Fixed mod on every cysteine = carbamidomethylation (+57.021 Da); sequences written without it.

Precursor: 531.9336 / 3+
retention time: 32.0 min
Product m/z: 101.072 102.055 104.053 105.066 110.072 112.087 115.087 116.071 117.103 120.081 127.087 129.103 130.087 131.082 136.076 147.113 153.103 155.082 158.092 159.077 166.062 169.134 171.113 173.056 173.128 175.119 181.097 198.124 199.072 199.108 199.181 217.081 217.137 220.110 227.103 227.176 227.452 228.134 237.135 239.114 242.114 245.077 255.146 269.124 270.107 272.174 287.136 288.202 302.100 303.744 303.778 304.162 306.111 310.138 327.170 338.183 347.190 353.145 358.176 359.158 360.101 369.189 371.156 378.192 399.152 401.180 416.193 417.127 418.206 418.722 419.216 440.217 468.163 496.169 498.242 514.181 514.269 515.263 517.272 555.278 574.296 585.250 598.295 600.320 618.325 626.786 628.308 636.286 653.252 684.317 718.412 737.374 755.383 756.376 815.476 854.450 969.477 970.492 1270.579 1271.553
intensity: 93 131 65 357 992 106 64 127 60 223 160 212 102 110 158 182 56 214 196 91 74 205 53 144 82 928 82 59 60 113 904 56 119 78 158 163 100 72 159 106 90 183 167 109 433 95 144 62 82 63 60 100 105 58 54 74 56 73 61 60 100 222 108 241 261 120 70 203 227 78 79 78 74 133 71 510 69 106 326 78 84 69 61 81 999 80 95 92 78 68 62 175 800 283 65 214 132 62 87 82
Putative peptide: ILPGDEDVHTVNER
Certainty: 0.99
Mods: none
Calculated mass: 1592.7794 Da
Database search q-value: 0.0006
Measured neutral mass: 1592.779 Da
Interpreted peaks: 618.33 y5; 110.07 immonium H; 175.12 y1; 199.18 a2; 755.38 y6; 514.18 internal-PGDED; 270.11 internal-PGD; 517.27 y4; 399.15 internal-PGDE; 378.19 y6^2+; 418.21 y3; 369.19 y6-18^2+; 155.08 internal-PG; 854.45 y7; 417.13 internal-GDED; 158.09 y1-17; 245.08 internal-DE; 737.37 y6-18; 227.18 b2; 127.09 internal-PG-28; 237.14 internal-VH; 173.06 internal-GD; 287.14 y2-17; 969.48 y8; 102.06 immonium E; 401.18 y3-17; 239.11 internal-HT; 112.09 immonium R-17; 304.16 y2; 1270.58 y11; 302.10 internal-GDE; 600.32 y5-18; 626.79 y11-18^2+; 419.22 y7-17^2+; 418.72 y7-18^2+; 338.18 internal-VHT; 684.32 y12^2+; 217.08 internal-DE-28

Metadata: The sample was obtained from Drosophila melanogaster. enzyme=trypsin. These are HCD spectra acquired on Q Exactive.